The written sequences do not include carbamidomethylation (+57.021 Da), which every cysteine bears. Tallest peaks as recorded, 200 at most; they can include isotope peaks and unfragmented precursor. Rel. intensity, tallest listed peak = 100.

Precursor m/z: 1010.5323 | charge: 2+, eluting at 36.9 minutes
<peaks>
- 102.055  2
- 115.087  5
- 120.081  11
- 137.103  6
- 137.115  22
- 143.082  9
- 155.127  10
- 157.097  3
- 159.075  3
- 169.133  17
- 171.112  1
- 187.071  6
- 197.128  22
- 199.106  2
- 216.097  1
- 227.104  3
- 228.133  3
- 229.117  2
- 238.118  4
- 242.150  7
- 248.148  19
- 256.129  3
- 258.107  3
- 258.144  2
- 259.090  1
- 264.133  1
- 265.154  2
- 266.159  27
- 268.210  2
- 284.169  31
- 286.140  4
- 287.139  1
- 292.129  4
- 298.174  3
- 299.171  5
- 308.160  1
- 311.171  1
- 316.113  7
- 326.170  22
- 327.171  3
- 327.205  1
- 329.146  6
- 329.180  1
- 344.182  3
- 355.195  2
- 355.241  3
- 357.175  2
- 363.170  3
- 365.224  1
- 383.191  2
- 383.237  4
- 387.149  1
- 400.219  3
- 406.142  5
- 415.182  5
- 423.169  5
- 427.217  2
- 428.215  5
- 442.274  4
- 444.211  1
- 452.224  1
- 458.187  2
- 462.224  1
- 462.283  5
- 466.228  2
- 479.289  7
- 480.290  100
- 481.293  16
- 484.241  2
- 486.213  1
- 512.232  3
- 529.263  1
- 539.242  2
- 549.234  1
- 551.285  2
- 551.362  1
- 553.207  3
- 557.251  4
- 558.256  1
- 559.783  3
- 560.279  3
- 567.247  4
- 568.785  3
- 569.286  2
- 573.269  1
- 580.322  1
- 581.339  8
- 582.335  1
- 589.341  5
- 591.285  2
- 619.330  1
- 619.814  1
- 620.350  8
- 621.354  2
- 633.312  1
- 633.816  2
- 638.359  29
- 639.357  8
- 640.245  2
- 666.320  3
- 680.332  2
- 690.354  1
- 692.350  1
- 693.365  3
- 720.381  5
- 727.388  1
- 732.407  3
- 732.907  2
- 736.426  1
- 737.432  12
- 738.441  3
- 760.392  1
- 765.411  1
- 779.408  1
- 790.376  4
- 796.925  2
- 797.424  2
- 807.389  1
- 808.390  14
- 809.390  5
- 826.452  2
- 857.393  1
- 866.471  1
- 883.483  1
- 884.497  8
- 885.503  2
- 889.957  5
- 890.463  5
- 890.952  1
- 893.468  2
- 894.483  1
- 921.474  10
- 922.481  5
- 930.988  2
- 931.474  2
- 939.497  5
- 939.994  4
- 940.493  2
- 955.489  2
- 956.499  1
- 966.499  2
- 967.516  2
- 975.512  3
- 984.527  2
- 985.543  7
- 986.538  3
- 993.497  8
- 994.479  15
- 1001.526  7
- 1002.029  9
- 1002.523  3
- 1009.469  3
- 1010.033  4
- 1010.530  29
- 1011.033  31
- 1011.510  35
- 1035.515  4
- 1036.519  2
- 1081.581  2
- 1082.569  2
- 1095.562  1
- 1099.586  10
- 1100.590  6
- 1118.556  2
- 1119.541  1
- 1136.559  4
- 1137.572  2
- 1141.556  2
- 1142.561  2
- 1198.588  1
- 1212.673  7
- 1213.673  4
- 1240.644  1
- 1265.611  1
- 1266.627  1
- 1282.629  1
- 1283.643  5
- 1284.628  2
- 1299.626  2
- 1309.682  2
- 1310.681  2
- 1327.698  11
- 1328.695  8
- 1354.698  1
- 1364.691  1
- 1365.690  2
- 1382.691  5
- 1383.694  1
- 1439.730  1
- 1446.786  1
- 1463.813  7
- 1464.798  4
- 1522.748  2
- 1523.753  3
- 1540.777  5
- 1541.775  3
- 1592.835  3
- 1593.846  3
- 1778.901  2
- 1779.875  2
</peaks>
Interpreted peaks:
ion	m/z
y1+ +K(+8.01)	155.127
y2+ +E	284.169
y3+ +V	383.237
y4+ +P	480.290
y5+ +T	581.339
y6+ +G	638.359
y7+ +V	737.432
y8+ +F	884.497
y9+ +T	985.543
y10+ +N	1099.586
y11+ +I	1212.673
y12+ +D	1327.698
y13+ +K(+8.01)	1463.813
y13++	732.407
y14+ +E	1592.835
y14++	796.925
y16+ +GE	1778.901
y16++	889.957
y17++ +V	939.497
b2+ +AA	143.082
b3+ +V	242.150
b4+ +G	299.171
b5+ +E	428.215
b6+ +E	557.251
b7+ +K(+8.01)	693.365
b8+ +D	808.390
b9+ +I	921.474
b10+ +N	1035.515
b11+ +T	1136.559
b11++	568.785
b12+ +F	1283.643
b13+ +V	1382.691
b14+ +G	1439.730
b15+ +T	1540.777
y1-H2O+	137.115
y2-H2O+	266.159
y3-H2O+	365.224
y4-H2O+	462.283
y6-H2O+	620.350
y10-H2O+	1081.581
y10-NH3+	1082.569
y12-H2O+	1309.682
y13-NH3+	1446.786
y17-NH3++	930.988
y18-NH3++	966.499
b6-H2O+	539.242
b8-H2O+	790.376
b11-H2O+	1118.556
b11-NH3+	1119.541
b11-H2O++	559.783
b11-NH3++	560.279
b12-H2O+	1265.611
b12-H2O++	633.312
b12-NH3++	633.816
b13-H2O+	1364.691
b13-NH3+	1365.690
b15-H2O+	1522.748
b15-NH3+	1523.753
a2+	115.087
a5+	400.219
a6+	529.263
precursor-H2O++	1001.526
precursor-NH3++	1002.029
precursor++	1010.530
int VG	157.097
int GT	159.075
int PV-CO	169.133
int AV	171.112
int GE	187.071
int PV	197.128
int TP	199.106
int NT	216.097
int IN	228.133
int DI	229.117
int GTP-H2O	238.118
int GTP	256.129
int VGT	258.144
int EE	259.090
int VGE	286.140
int TPV	298.174
int PVE-H2O	308.160
int INT-H2O	311.171
int GEE	316.113
int PVE	326.170
int INT	329.180
int VGTP	355.195
int AVGE	357.175
int VGEE	415.182
int TPVE	427.217
int DINT	444.211
int GEEK(+8.01)	452.224
imm. E	102.055
imm. F	120.081
int PVE iso1	327.171
y4+ iso1	481.293
b6+ iso1	558.256
b11++ iso1	569.286
y6-H2O+ iso1	621.354
y6+ iso1	639.357
y13++ iso1	732.907
y7+ iso1	738.441
y14++ iso1	797.424
b8+ iso1	809.390
y8+ iso1	885.503
y16++ iso1	890.463
b9+ iso1	922.481
y17++ iso1	939.994
y17++ iso2	940.493
y9+ iso1	986.538
precursor-NH3++ iso1	1002.523
precursor++ iso1	1011.033
b10+ iso1	1036.519
y10+ iso1	1100.590
b11+ iso1	1137.572
y11+ iso1	1213.673
y12-H2O+ iso1	1310.681
y12+ iso1	1328.695
b13+ iso1	1383.694
b15+ iso1	1541.775
y14+ iso1	1593.846
Suggested sequence: AAVGEEK(+8.01)DINTFVGTPVEK(+8.01)
Estimated probability: 99%
Competing matches: none in contention
Mods: a heavy SILAC label on K7 and a heavy SILAC label on K19
Chemical formula: C76[13C]12H142N18[15N]4O31
Matched intensity: 76%
Bonds covered: 17 of 18
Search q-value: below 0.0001
Measured neutral mass: 2019.050 Da
Residues the ladder does not order: none

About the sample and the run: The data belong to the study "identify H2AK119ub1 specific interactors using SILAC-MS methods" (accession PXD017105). Biological source: Homo sapiens. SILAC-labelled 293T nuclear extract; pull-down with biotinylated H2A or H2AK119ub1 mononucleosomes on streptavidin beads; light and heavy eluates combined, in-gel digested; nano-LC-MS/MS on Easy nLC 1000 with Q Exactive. The sample: strain: HEK293T; material: nuclear extract pull-down; extract: mononucleosome pull-down, in-gel digest; bait: H2AK119ub1 mononucleosome and unmodified H2A mononucleosome mixed. The proteins underwent trypsin digestion. Spectra from Q Exactive, fragmentation method HCD.